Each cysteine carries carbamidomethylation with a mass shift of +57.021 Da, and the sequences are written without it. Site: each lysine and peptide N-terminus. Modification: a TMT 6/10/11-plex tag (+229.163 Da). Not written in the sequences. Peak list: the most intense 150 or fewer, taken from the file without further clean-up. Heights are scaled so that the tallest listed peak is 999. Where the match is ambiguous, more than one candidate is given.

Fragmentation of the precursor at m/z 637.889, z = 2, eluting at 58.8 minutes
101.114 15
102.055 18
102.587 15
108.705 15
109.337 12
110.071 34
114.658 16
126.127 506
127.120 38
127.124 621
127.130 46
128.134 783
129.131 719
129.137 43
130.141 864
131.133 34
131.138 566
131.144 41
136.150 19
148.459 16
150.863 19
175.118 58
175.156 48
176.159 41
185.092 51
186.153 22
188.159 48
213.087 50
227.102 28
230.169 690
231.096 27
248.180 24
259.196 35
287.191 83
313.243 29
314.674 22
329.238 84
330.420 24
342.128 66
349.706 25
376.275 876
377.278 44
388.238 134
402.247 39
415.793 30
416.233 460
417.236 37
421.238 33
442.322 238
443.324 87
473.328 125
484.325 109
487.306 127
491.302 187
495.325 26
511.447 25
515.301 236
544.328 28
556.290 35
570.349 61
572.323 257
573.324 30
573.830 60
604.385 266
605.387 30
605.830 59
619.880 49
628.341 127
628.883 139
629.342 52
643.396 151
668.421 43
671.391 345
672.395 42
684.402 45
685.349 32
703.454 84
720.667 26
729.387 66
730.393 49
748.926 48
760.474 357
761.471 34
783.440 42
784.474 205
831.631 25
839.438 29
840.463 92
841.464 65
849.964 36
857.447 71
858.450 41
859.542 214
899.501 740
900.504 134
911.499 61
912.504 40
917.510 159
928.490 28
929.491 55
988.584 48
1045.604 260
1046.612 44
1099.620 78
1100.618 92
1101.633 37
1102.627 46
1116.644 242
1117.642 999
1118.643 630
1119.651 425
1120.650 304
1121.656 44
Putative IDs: {"GEVGVLDK": "firm"}
Modifications: only the fixed ones
Molecular formula: C51[13C]8H101N11[15N]2O17
Calculated mass: 1273.7647 Da
Intensity explained: 62%
Backbone bonds with an ion: 7 of 7
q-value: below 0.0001
Taxon: Felis catus
Order taken from the database: none
Peak identities: {"376.275": "y1+", "491.302": "y2+", "604.385": "y3+", "703.454": "y4+", "760.474": "y5+", "859.542": "y6+", "988.584": "y7+", "287.191": "b1+", "416.233": "b2+", "515.301": "b3+", "572.323": "b4+", "671.391": "b5+", "784.474": "b6+", "899.501": "b7+", "259.196": "a1+", "388.238": "a2+", "487.306": "a3+", "544.328": "a4+", "643.396": "a5+", "628.883": "precursor-H2O++", "102.055": "imm(E)", "230.169": "cleaved tag", "126.127": "reporter", "127.120": "reporter", "127.124": "reporter", "127.130": "reporter", "128.134": "reporter", "129.131": "reporter", "129.137": "reporter", "130.141": "reporter", "131.133": "reporter", "131.138": "reporter", "131.144": "reporter", "377.278": "y1+ isotope", "417.236": "b2+ isotope", "573.324": "b4+ isotope", "605.387": "y3+ isotope", "672.395": "b5+ isotope", "761.471": "y5+ isotope", "900.504": "b7+ isotope"}

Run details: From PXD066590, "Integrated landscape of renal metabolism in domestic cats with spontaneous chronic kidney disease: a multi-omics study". Derived from Felis catus. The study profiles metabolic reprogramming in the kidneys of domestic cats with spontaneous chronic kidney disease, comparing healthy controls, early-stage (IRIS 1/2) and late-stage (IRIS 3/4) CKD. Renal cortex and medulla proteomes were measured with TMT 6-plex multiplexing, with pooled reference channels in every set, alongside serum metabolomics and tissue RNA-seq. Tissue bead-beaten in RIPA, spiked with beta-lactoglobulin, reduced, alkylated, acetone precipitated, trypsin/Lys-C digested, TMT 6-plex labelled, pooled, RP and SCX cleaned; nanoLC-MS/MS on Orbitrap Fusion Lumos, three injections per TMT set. Experimental condition: material: kidney cortex. enzyme=trypsin. What were the spectra measured on? Orbitrap Fusion Lumos.